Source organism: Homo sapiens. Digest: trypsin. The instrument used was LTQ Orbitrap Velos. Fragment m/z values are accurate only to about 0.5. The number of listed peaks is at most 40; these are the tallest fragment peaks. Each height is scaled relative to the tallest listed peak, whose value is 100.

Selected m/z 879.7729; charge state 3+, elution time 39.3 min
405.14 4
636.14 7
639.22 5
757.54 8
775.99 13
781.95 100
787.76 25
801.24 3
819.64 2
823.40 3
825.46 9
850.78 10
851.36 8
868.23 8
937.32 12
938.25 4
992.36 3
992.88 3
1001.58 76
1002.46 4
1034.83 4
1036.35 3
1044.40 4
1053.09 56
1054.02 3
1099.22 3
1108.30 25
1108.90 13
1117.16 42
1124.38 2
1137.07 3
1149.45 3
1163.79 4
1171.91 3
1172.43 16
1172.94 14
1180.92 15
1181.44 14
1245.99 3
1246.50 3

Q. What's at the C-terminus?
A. K = lysine.

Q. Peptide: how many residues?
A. The peptide is 22 residues long.

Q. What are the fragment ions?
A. 405.14 b3; 636.14 b5; 639.22 y11^2; 757.54 y13^2; 787.76 y20^3; 801.24 b13^2; 823.40 y7; 850.78 b14^2; 937.32 y8; 938.25 y8+i; 1001.58 y17^2; 1036.35 y9; 1053.09 y18^2; 1108.30 y19-H2O^2 or y19-NH3^2; 1117.16 y19^2; 1124.38 b9; 1137.07 b19^2; 1149.45 y10; 1172.43 y20-NH3^2 or y20-H2O^2; 1180.92 y20^2; 1245.99 b21^2

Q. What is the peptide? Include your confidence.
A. YLQQCPFEDHVKLVNEVTEFAK
Est. probability: 99%